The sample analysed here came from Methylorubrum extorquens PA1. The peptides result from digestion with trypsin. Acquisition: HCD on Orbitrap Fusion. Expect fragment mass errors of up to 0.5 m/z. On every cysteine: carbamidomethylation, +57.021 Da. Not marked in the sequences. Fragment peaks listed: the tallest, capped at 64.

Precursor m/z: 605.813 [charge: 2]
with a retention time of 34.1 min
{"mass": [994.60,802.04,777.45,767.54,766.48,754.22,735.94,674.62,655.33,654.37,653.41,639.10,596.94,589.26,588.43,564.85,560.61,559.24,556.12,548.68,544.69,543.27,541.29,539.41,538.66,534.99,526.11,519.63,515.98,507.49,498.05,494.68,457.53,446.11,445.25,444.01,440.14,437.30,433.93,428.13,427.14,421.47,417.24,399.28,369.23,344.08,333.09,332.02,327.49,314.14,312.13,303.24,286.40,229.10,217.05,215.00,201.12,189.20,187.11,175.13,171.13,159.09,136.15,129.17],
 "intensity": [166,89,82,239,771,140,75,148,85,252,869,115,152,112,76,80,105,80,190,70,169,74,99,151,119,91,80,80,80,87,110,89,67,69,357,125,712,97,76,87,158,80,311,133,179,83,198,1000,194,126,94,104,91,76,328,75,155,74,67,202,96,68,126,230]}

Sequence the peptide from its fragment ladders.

Neutral mass 1209.611 Da (precursor m/z 605.813, 2+).

y series read C-terminus first; origin at water plus a proton (19.018):
y1 175.13: +156.11 = R
y2 312.13: +137.00 = H
y3 369.23: +57.10 = G
y4 440.14: +70.91 = A
y5 539.41: +99.27 = V
y6 653.41: +114.00 = N
y7 766.48: +113.07 = L/I
y9 994.60: +228.12 = tentatively D + L/I, or E + V, or M + P, or N + N, order unknown
Last y ion to whole peptide (MH+): 216.02 = tentatively D + T, or E + S, order unknown

b series (read from the N-terminus; start 1.007, a proton):
b2 217.05: +216.04 = tentatively D + T, or E + S, order unknown
b3 332.02: +114.97 = D
b4 445.25: +113.23 = L/I

Together the steps give [gap 216.04]DLLNVAGHR, with each open stretch written as its mass. L is written for L/I.

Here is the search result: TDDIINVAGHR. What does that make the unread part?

The gap of 216.04 is TD, calculated 216.075.
The whole peptide comes to 1209.610 Da, against 1209.611 measured.

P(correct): 0.99
Fragment assignments: {"y1": 175.13, "a2": 189.20, "b2": 217.05, "y2": 312.13, "b3-H2O": 314.14, "y6++": 327.49, "b3": 332.02, "y3": 369.23, "a4": 417.24, "b4-H2O": 427.14, "y4": 440.14, "b4": 445.25, "b4 isotope": 446.11, "y9++": 498.05, "y5": 539.41, "precursor-H2O++": 596.94, "y6": 653.41, "y7": 766.48, "y7 isotope": 767.54, "y9": 994.60}